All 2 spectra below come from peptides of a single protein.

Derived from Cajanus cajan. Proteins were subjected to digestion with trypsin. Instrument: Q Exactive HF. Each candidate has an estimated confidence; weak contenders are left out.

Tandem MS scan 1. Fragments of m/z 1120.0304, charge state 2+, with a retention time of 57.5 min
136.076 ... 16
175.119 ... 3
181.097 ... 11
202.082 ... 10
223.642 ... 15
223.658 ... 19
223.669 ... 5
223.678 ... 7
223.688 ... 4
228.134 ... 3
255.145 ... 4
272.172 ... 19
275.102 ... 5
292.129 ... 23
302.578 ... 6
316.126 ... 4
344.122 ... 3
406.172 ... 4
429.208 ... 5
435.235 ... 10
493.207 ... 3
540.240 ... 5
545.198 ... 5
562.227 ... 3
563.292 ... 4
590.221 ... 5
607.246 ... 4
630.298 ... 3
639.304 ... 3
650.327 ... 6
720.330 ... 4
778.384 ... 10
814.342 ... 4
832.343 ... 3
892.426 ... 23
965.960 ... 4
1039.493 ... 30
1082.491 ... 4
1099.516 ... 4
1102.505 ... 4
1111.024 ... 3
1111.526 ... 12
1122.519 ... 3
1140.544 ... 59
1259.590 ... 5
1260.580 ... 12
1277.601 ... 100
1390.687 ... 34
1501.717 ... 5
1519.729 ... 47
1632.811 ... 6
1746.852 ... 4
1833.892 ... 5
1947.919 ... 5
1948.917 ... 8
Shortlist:
1. YQNSNIEIHTFNQSQYPR	99%
Annotated peaks: {"Imm-Y": 136.076, "y(1)": 175.119, "int NS": 202.082, "int NI": 228.134, "y(2)-17": 255.145, "y(2)": 272.172, "b(2)-17": 275.102, "b(2)": 292.129, "int NSN": 316.126, "b(3)": 406.172, "int NSNI": 429.208, "y(3)": 435.235, "b(4)": 493.207, "y(4)": 563.292, "b(5)-17": 590.221, "b(5)": 607.246, "y(10)-18^2+": 630.298, "y(10)^2+": 639.304, "y(5)": 650.327, "b(6)": 720.330, "y(6)": 778.384, "b(7)-17": 832.343, "y(7)": 892.426, "y(16)-17^2+": 965.960, "y(8)": 1039.493, "b(9)-17": 1082.491, "b(9)": 1099.516, "parent-18^2+": 1111.024, "parent-17^2+": 1111.526, "y(9)": 1140.544, "y(10)-18": 1259.590, "y(10)-17": 1260.580, "y(10)": 1277.601, "y(11)": 1390.687, "y(12)-18": 1501.717, "y(12)": 1519.729, "y(13)": 1632.811, "y(14)": 1746.852, "y(15)": 1833.892, "y(16)": 1947.919, "y(16) iso1": 1948.917}

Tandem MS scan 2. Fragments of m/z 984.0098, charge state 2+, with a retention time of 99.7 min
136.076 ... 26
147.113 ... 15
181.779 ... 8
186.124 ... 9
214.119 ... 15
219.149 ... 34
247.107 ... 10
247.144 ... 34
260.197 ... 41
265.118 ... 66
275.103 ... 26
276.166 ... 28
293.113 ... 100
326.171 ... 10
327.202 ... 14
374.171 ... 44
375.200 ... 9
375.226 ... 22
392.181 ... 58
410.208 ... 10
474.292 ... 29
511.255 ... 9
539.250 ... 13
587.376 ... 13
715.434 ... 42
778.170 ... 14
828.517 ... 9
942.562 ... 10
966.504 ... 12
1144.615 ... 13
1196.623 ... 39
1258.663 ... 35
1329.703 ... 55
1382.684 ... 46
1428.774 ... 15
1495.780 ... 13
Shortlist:
1. EYVFVANSDNLGAIVDLK	99%
Annotated peaks: {"Imm-Y": 136.076, "y(1)": 147.113, "int VF-28": 219.149, "int VF": 247.144, "y(2)": 260.197, "a(2)": 265.118, "b(2)-18": 275.103, "b(2)": 293.113, "b(3)-18": 374.171, "y(3)": 375.226, "b(3)": 392.181, "int YVF": 410.208, "y(4)": 474.292, "a(4)": 511.255, "b(4)": 539.250, "y(5)": 587.376, "y(7)": 715.434, "y(8)": 828.517, "y(9)": 942.562, "y(11)": 1144.615, "y(12)": 1258.663, "y(13)": 1329.703, "y(14)": 1428.774}

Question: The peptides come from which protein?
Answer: UTP--glucose-1-phosphate uridylyltransferase (KK1_029960, A0A151S0L7).

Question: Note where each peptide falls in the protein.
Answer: YQNSNIEIHTFNQSQYPR (150-167), EYVFVANSDNLGAIVDLK (214-231).

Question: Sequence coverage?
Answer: A total of 36 of 475 residues (8%).